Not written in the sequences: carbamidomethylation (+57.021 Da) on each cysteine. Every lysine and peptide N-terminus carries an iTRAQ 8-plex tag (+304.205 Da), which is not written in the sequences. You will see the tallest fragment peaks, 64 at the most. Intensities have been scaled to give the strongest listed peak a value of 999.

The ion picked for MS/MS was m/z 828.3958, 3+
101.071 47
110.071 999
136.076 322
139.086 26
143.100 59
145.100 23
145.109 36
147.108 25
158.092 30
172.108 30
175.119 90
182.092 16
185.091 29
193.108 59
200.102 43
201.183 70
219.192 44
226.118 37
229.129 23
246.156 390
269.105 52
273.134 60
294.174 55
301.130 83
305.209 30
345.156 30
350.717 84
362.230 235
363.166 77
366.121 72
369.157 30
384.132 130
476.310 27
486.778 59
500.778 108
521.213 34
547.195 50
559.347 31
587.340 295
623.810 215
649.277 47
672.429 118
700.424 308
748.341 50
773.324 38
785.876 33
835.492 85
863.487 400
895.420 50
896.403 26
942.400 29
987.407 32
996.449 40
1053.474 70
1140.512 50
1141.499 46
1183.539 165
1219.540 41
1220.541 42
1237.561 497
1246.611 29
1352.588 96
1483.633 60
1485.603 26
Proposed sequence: GPQLFHM[Oxidation]DPSGTFVQCDAR
Conf.: 60%
Alternatives: GPQLFH[Oxidation]MDPSGTFVQCDAR, 40%
Marked peaks, assuming the first: 101.071 [imm. Q] | 110.071 [imm. H] | 158.092 [y1-NH3] | 175.119 [y1] | 185.091 [int PS] | 226.118 [int PQ] | 229.129 [y2-NH3] | 246.156 [y2] | 362.230 [b1] | 521.213 [y4] | 547.195 [int FHM[Oxidation]D] | 559.347 [a3] | 587.340 [b3] | 623.810 [b8^2] | 649.277 [y5] | 672.429 [a4] | 700.424 [b4] | 748.341 [y6] | 785.876 [b12-H2O^2] | 895.420 [y7] | 996.449 [y8] | 1053.474 [y9] | 1140.512 [y10] | 1219.540 [y11-H2O] | 1220.541 [y11-NH3] | 1237.561 [y11] | 1246.611 [b8] | 1352.588 [y12]

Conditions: For digestion, trypsin was used. Instrument for these spectra: Q Exactive.